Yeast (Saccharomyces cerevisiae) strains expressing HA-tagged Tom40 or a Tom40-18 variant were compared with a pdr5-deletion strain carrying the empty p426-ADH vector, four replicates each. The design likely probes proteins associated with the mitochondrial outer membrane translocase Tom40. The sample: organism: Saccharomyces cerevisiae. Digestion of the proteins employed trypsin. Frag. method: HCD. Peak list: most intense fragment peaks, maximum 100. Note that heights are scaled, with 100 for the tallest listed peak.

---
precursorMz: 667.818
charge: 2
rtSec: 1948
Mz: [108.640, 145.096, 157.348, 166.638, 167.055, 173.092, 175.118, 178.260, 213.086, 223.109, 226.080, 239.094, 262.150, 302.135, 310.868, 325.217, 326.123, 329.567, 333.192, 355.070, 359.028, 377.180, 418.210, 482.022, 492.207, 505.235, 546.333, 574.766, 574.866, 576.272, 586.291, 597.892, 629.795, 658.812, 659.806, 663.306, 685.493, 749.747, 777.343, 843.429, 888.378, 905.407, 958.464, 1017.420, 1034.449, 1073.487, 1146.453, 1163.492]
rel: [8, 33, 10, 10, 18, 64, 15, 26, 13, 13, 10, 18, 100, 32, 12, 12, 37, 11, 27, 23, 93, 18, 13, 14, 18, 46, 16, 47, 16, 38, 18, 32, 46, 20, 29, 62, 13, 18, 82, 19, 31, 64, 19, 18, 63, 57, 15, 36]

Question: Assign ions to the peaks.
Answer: y(1) = 175.118 | y(2) = 262.150 | y(3) = 377.180 | y(4) = 492.207 | b(5) = 586.291 | b(7) = 843.429 | b(8) = 958.464 | b(9) = 1073.487 | y(5)-NH3²⁺ = 302.135 | precursor-H2O²⁺ = 658.812

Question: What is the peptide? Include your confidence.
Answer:
#1 RNLSDEKN[Deamidated]DSR [very strong, 99%]

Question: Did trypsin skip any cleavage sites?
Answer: Count: 2. Location: after R1 and K7.

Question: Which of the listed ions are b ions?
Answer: b5, b7, b8 and b9.

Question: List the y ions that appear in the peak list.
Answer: y1, y2, y3 and y4.